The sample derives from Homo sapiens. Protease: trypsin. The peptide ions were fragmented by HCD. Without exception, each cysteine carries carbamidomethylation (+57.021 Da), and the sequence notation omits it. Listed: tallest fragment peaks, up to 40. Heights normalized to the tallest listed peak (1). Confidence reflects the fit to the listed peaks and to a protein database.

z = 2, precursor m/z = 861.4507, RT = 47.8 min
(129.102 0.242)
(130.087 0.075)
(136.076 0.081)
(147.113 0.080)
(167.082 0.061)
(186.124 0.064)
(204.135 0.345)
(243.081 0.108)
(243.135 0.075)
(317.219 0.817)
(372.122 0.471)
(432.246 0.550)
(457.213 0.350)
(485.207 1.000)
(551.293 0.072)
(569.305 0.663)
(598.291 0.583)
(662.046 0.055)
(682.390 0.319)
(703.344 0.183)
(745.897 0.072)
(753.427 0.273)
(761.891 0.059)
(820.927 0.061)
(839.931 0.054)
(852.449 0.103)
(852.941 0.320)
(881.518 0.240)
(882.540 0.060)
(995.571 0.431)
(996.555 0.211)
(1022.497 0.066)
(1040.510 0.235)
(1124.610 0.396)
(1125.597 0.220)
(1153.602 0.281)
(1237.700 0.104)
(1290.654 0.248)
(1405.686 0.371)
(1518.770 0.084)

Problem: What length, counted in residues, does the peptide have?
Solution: A total of 15 residues.

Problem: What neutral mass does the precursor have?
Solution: 1720.887 Da, i.e. (m/z − 1.00728) × 2.

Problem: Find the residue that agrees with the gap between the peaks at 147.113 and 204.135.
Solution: Gap of 57.022 observed, consistent with residue mass 57.021 for glycine (G).

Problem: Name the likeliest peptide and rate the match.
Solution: {"(pyro)-QMELLENKAIHDLGK": "99%"}

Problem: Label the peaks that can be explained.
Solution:
y1: 147.113
y2: 204.135
y3: 317.219
y4: 432.246
y5: 569.305
y6: 682.390
y7: 753.427
y8: 881.518
y9: 995.571
y10: 1124.610
y11: 1237.700
b2: 243.081
b3: 372.122
b4: 485.207
b5: 598.291
b9: 1040.510
b10: 1153.602
b11: 1290.654
b12: 1405.686
b12++: 703.344
b13: 1518.770
y1-H2O: 129.102
y1-NH3: 130.087
y2-H2O: 186.124
y5-H2O: 551.293
b9-H2O: 1022.497
a4: 457.213
a10: 1125.597
prec-H2O++: 852.449
prec-NH3++: 852.941
internal-EL: 243.135

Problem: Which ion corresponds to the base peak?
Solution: The ion b4 accounts for m/z 485.207: the first 4 residues (QMEL), charge 1+.

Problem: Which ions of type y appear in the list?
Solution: y1, y2, y3, y4, y5, y6, y7, y8, y9, y10 and y11.

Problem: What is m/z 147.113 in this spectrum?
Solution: m/z 147.113, ion y1, the last residue (K), charge 1+.